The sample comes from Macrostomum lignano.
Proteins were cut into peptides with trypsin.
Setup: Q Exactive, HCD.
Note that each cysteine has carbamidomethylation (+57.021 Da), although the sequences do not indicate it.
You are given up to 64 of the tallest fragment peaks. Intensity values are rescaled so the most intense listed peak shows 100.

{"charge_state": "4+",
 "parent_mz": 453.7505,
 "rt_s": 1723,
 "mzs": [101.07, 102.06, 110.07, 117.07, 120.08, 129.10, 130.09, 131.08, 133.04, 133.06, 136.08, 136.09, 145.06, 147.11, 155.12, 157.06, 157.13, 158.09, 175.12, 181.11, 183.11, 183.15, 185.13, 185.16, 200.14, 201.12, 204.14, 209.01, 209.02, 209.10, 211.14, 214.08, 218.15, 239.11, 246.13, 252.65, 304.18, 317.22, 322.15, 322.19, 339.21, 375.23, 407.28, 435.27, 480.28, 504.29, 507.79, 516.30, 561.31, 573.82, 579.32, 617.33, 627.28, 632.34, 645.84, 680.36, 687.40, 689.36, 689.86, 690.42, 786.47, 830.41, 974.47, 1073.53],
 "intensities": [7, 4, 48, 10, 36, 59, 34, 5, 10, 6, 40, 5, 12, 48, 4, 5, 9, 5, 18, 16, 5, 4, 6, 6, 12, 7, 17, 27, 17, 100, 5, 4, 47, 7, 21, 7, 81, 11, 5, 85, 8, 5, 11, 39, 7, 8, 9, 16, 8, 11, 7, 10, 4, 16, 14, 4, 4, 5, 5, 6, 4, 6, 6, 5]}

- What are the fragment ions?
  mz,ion
147.11,y1 +K
218.15,y2 +A
317.22,y3 +V
480.28,y4 +Y
690.42,y6 +PL
516.30,y9++ +QGR
573.82,y10++ +D
617.33,y11++ +S
645.84,y12++ +G
689.36,y13++ +S
209.10,b2 +HA
322.19,b3 +L
435.27,b4 +I
579.32,b6 +SG
129.10,y1-H2O
130.09,y1-NH3
200.14,y2-H2O
201.12,y2-NH3
507.79,y9-NH3++
680.36,y13-H2O++
304.18,b3-H2O
504.29,b5-H2O
252.65,b5-H2O++
181.11,a2
407.28,a4
117.07,int(SG-CO)
145.06,int(SG)
157.13,int(AL-CO)
183.15,int(PL-CO)
185.13,int(AL)
211.14,int(PL)
101.07,imm. Q
110.07,imm. H
136.08,imm. Y
689.86,y13++ isotope

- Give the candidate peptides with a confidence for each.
  HALISGSDQGRPLYVAK (prob. 99%)

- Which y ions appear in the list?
  y1, y2, y3, y4, y6, y9, y10, y11, y12 and y13.

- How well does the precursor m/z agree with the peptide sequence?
  Theoretical m/z 453.7495; mass error +2.2 ppm.

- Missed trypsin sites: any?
  No.